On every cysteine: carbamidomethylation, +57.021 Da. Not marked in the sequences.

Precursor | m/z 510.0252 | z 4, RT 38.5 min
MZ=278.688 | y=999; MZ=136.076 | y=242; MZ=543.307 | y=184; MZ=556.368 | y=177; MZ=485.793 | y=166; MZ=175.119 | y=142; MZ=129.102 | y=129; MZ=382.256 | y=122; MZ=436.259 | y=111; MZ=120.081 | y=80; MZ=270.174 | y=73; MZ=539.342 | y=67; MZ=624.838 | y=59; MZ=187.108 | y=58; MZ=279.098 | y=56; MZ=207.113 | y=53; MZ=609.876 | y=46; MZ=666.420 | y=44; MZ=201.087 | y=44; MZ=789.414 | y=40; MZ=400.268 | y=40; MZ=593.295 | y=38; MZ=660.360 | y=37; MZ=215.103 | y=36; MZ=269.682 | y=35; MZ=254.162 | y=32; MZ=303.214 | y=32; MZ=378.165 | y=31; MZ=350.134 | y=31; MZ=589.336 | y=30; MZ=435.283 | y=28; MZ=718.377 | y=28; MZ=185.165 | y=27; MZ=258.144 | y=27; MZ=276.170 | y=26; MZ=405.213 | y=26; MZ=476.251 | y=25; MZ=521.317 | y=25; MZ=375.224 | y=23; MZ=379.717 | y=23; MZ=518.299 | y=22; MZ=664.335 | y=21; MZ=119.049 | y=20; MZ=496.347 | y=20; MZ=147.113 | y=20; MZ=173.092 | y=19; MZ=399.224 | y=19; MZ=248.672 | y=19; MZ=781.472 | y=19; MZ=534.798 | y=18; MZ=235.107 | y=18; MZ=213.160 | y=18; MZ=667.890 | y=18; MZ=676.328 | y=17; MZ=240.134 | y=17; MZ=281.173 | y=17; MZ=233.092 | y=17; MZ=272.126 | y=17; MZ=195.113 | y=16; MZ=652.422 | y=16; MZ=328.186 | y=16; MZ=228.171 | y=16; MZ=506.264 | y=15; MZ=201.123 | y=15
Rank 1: FKEIAEAYDVLSDPRKR, very strong
Modifications: none; Chemical formula: C91H145N25O28; Theoretical neutral mass: 2036.0691 Da; Error: +1.3 ppm; Backbone bonds with an ion: 13 of 16; Source protein: DnaJ homolog subfamily B member 1 (DNAJB1, P25685); Residues: 45-61; Protein's organism: Homo sapiens; Observed mass: 2036.072 Da
Assignments:
MZ=278.688 | y=999 | annotation=y4^2; MZ=136.076 | y=242 | annotation=imm. Y; MZ=543.307 | y=184 | annotation=y9^2; MZ=556.368 | y=177 | annotation=y4; MZ=485.793 | y=166 | annotation=y8^2; MZ=175.119 | y=142 | annotation=y1; MZ=129.102 | y=129 | annotation=unassigned; MZ=382.256 | y=122 | annotation=int. PRK; MZ=436.259 | y=111 | annotation=y7^2; MZ=120.081 | y=80 | annotation=imm. F; MZ=270.174 | y=73 | annotation=y4-17^2; MZ=539.342 | y=67 | annotation=y4-17; MZ=624.838 | y=59 | annotation=y10^2; MZ=187.108 | y=58 | annotation=int. DV-28; MZ=279.098 | y=56 | annotation=int. YD; MZ=207.113 | y=53 | annotation=int. AY-28; MZ=609.876 | y=46 | annotation=unassigned; MZ=666.420 | y=44 | annotation=unassigned; MZ=201.087 | y=44 | annotation=int. AE; MZ=789.414 | y=40 | annotation=b7; MZ=400.268 | y=40 | annotation=unassigned; MZ=593.295 | y=38 | annotation=unassigned; MZ=660.360 | y=37 | annotation=y11^2; MZ=215.103 | y=36 | annotation=int. DV; MZ=269.682 | y=35 | annotation=unassigned; MZ=254.162 | y=32 | annotation=int. PR; MZ=303.214 | y=32 | annotation=y2; MZ=378.165 | y=31 | annotation=int. YDV; MZ=350.134 | y=31 | annotation=int. AYD; MZ=589.336 | y=30 | annotation=b5; MZ=435.283 | y=28 | annotation=unassigned; MZ=718.377 | y=28 | annotation=b6; MZ=185.165 | y=27 | annotation=int. VL-28; MZ=258.144 | y=27 | annotation=int. KE; MZ=276.170 | y=26 | annotation=b2; MZ=405.213 | y=26 | annotation=b3; MZ=476.251 | y=25 | annotation=unassigned; MZ=521.317 | y=25 | annotation=unassigned; MZ=375.224 | y=23 | annotation=unassigned; MZ=379.717 | y=23 | annotation=y6^2; MZ=518.299 | y=22 | annotation=b4; MZ=664.335 | y=21 | annotation=unassigned; MZ=119.049 | y=20 | annotation=unassigned; MZ=496.347 | y=20 | annotation=unassigned; MZ=147.113 | y=20 | annotation=unassigned; MZ=173.092 | y=19 | annotation=int. AE-28; MZ=399.224 | y=19 | annotation=unassigned; MZ=248.672 | y=19 | annotation=unassigned; MZ=781.472 | y=19 | annotation=unassigned; MZ=534.798 | y=18 | annotation=y9-17^2; MZ=235.107 | y=18 | annotation=int. AY; MZ=213.160 | y=18 | annotation=int. VL; MZ=667.890 | y=18 | annotation=unassigned; MZ=676.328 | y=17 | annotation=unassigned; MZ=240.134 | y=17 | annotation=int. KE-18; MZ=281.173 | y=17 | annotation=unassigned; MZ=233.092 | y=17 | annotation=unassigned; MZ=272.126 | y=17 | annotation=int. AEA; MZ=195.113 | y=16 | annotation=unassigned; MZ=652.422 | y=16 | annotation=unassigned; MZ=328.186 | y=16 | annotation=int. DVL; MZ=228.171 | y=16 | annotation=unassigned; MZ=506.264 | y=15 | annotation=unassigned; MZ=201.123 | y=15 | annotation=int. LS

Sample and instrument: Sample organism: Homo sapiens. Digestion: trypsin. Fragmentation by HCD.